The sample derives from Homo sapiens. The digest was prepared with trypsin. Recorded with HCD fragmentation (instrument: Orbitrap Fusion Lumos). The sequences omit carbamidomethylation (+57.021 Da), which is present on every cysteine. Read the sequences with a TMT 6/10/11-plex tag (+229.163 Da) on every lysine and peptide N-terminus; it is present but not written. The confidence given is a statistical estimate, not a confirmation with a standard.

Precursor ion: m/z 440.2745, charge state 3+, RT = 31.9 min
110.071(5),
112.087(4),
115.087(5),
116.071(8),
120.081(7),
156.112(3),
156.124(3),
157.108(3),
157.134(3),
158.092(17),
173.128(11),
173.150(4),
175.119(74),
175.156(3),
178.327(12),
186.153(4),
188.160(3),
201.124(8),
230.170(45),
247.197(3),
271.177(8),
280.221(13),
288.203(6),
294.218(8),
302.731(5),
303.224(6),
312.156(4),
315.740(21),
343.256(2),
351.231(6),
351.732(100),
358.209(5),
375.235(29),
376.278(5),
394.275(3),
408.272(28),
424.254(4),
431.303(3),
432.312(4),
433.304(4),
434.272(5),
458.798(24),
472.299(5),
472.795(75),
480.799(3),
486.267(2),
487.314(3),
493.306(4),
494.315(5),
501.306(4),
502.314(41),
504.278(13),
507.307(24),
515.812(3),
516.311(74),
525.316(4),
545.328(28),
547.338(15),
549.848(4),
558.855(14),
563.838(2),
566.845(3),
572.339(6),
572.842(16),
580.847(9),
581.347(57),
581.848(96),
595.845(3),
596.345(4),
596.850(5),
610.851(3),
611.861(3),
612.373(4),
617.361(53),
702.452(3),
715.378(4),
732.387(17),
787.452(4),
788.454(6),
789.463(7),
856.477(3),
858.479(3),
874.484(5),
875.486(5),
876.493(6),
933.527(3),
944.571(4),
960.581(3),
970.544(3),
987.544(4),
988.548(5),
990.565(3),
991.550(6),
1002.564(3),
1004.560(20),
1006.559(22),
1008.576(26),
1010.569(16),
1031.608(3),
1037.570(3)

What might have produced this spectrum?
{"KDIESIR": "99%"}

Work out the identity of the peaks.
  112.087 imm. R-NH3
  157.108 y1-H2O+
  158.092 y1-NH3+
  173.128 internal SI-CO
  175.119 y1+
  201.124 internal SI
  230.170 whole tag
  271.177 y2-NH3+
  288.203 y2+
  294.218 b1++
  351.732 b2++
  358.209 y3-NH3+
  375.235 y3+
  408.272 b3++
  434.272 prec-H2O+++
  472.795 b4++
  486.267 y4-H2O+
  504.278 y4+
  507.307 b5-H2O++
  516.311 b5++
  617.361 y5+
  702.452 b2+
  732.387 y6+
  1031.608 b5+

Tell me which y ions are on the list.
y1, y2, y3, y4, y5 and y6.

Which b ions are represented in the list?
b1, b2, b3, b4 and b5.

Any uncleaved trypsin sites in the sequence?
Yes: after K1 (1 in all).